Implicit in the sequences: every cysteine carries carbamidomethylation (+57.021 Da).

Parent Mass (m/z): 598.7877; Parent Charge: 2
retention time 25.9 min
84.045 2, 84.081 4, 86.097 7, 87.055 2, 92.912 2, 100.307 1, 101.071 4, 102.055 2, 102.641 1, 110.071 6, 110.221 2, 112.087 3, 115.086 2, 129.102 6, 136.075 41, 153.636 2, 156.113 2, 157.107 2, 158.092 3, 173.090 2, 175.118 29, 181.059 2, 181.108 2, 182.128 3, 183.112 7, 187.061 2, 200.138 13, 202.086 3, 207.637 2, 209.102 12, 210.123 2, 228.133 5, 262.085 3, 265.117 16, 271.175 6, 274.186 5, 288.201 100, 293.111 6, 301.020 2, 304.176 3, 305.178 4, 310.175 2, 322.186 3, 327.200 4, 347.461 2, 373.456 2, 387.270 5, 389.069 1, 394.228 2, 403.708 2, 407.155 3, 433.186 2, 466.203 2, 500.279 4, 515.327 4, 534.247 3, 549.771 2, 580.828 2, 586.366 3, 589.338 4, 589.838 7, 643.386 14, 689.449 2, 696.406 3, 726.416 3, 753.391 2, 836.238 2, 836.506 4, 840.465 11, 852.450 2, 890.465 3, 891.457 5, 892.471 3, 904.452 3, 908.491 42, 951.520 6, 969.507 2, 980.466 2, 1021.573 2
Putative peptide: YENM(ox)GAQLVR
Conf.: 99%
PTMs: oxidation on M4 | Elemental formula: C50H81N15O17S | Error: -3.9 ppm | Explained intensity: 33% | Bonds covered: 8 of 9 | Cleavage: one end was not made by the enzyme | Order taken from the database: Y1-E2
Peak annotations: y1 175.118 | y2 274.186 | y3 387.270 | y4 515.327 | y5 586.366 | y6 643.386 | b2 293.111 | b3 407.155 | y1-H2O 157.107 | y1-NH3 158.092 | y8-CH4SO 840.465 | y9-CH4SO 969.507 | a2 265.117 | Imm-E-H2O 84.045 | Imm-L/I 86.097 | Imm-N 87.055 | Imm-Q 101.071 | Imm-E 102.055 | Imm-R-NH3 112.087 | Imm-Y 136.075

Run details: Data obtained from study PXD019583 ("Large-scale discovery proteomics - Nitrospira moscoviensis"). This sample is of Nitrospira moscoviensis origin. Sample conditions: run type: fraction series; strain: M-1; genome: NZ_CP011801.1; material: cells; medium: NOB mineral salts medium with nitrite; setting: membrane bioreactor, steady state; extract: soluble protein fraction, high pH reversed-phase fractionated; fraction: high pH fraction 3. enzyme=trypsin. The measurements were made on Q Exactive.